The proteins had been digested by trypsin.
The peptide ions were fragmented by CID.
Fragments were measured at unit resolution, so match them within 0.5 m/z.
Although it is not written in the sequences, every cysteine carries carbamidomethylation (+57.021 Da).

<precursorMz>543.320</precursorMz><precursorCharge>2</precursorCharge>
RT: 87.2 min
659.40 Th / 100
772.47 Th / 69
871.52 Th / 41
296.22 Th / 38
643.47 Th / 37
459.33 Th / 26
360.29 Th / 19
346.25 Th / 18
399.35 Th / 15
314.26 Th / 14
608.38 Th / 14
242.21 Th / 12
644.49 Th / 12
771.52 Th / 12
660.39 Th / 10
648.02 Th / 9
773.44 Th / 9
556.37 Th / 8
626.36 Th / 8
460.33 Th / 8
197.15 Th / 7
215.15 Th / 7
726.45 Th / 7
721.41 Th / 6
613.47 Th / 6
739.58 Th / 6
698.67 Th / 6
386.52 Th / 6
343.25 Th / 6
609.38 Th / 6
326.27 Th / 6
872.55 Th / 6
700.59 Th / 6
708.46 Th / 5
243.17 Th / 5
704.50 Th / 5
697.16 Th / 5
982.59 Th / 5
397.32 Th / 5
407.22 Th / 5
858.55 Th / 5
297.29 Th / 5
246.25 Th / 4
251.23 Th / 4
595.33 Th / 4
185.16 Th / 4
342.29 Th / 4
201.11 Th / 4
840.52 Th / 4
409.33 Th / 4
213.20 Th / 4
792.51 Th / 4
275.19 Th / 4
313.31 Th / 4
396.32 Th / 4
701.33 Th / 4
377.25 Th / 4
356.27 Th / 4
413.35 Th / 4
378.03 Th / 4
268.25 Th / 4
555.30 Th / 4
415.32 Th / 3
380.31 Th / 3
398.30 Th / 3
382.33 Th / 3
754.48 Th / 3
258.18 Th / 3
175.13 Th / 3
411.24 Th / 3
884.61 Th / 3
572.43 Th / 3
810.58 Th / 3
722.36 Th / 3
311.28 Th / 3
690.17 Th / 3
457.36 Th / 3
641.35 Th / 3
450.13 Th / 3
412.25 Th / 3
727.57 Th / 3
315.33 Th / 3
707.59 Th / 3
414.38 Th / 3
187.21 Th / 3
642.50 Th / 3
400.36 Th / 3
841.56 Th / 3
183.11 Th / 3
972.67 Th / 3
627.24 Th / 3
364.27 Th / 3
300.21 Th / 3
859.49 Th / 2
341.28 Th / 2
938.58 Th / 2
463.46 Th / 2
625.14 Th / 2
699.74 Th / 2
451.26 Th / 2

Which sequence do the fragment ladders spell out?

Precursor m/z 543.320, charge 2+, neutral mass 1084.625 Da.

y ladder (C-terminus first), start = water + proton (19.018):
y1 175.13: +156.11 = R
y2 246.25: +71.12 = A
y3 360.29: +114.04 = N
y 659.40: +299.11 = a gap that fits L/I + W (order open)
y 772.47: +113.07 = L/I
y 871.52: +99.05 = V
y 972.67: +101.15 = T
MH+ minus the last y ion: 112.96 = L/I

b ions: N-terminus first, starting mass one proton (1.007):
b2 215.15: +214.14 = a gap that fits D + V, or L/I + T (order open)
b3 314.26: +99.11 = V
b5 556.37: +242.11 = a gap that fits E + L/I, or K/Q + N (order open)
b6 613.47: +57.10 = G
b7 726.45: +112.98 = L/I
b8 840.52: +114.07 = N
Last b -> MH+ - H2O (whole peptide): 227.10 = a gap that fits A + R, or K/Q + V, or L/I + N (order open)

Across the two ladders, b 556.37 to the complement of y 659.40: 129.13 = E

The matching sequence is LTVIEGINAR, which has a calculated mass of 1084.624 Da. The steps do not tell L from I, so the letters chosen there are not shown by the ladders.

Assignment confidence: 0.99
Matched peaks: [(659.40, "y6"), (772.47, "y7"), (871.52, "y8"), (296.22, "b3-H2O"), (360.29, "y3"), (399.35, "a4"), (314.26, "b3"), (660.39, "y6 isotope"), (773.44, "y7 isotope"), (556.37, "b5"), (197.15, "b2-H2O"), (215.15, "b2"), (726.45, "b7"), (613.47, "b6"), (343.25, "y3-NH3"), (872.55, "y8 isotope"), (708.46, "b7-H2O"), (246.25, "y2"), (840.52, "b8"), (409.33, "b4-H2O"), (754.48, "y7-H2O"), (175.13, "y1"), (641.35, "y6-H2O"), (727.57, "b7 isotope"), (187.21, "a2"), (841.56, "b8 isotope"), (972.67, "y9")]